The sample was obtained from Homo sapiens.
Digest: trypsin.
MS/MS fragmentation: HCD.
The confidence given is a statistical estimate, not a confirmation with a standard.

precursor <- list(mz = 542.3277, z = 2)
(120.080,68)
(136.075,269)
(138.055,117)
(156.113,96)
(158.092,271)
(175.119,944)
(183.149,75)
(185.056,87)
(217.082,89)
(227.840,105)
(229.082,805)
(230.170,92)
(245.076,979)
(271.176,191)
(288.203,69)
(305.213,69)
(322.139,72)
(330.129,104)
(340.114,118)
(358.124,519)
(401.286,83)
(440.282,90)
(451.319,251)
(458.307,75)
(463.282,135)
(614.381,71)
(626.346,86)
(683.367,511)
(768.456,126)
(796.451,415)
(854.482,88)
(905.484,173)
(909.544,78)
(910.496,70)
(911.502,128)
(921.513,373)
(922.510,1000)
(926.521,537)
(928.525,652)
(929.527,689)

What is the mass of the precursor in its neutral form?
Evaluating 2 × (m/z − 1.00728) gives 1082.641 Da.

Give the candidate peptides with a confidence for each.
[TMTpro]-GTYGLLR [0.99]

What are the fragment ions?
175.119 = y1+; 288.203 = y2+; 401.286 = y3+; 458.307 = y4+; 463.282 = b2+; 626.346 = b3+; 683.367 = b4+; 796.451 = b5+; 158.092 = y1-NH3+; 271.176 = y2-NH3+; 768.456 = a5+; 322.139 = internal TYG; 136.075 = immonium Y; 305.213 = cleaved tag

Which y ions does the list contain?
y1, y2, y3 and y4.

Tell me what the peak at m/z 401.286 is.
m/z 401.286 is y3+: the last 3 residues (LLR), charge 1+.

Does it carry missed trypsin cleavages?
No missed sites.